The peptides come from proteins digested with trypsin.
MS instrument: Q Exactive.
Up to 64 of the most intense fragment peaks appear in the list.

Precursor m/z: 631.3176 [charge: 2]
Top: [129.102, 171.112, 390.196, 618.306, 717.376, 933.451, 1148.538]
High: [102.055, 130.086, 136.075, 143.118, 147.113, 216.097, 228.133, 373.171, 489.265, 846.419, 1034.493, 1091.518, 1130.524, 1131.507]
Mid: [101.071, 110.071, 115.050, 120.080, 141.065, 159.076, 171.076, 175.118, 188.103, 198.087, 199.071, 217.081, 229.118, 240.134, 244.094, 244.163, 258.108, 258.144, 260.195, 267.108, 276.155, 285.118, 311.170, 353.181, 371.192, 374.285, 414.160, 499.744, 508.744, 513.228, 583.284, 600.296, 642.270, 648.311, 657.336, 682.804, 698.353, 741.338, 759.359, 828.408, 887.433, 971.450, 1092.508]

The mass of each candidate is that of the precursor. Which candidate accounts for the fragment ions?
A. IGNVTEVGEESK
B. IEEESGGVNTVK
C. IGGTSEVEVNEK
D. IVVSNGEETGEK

Answer: C
Matched b and y ions by option: 5 for A, 2 for B, 13 for C and 4 for D.

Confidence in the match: 0.99
Interpreted peaks:
* 102.055 = imm. E
* 115.050 = int(GG)
* 129.102 = y1-18
* 130.086 = y1-17
* 141.065 = int(GT-18)
* 143.118 = a2
* 147.113 = y1
* 159.076 = int(GT)
* 171.112 = b2
* 198.087 = int(GGT-18)
* 199.071 = int(SE-18)
* 216.097 = int(GGT)
* 217.081 = int(SE)
* 228.133 = b3
* 229.118 = int(EV)
* 244.094 = int(NE)
* 258.144 = y2-18
* 276.155 = y2
* 311.170 = b4-18
* 373.171 = y3-17
* 390.196 = y3
* 489.265 = y4
* 508.744 = y9-18^2
* 600.296 = y5-18
* 618.306 = y5
* 717.376 = y6
* 828.408 = y7-18
* 846.419 = y7
* 933.451 = y8
* 1034.493 = y9
* 1091.518 = y10
* 1130.524 = y11-18
* 1131.507 = y11-17
* 1148.538 = y11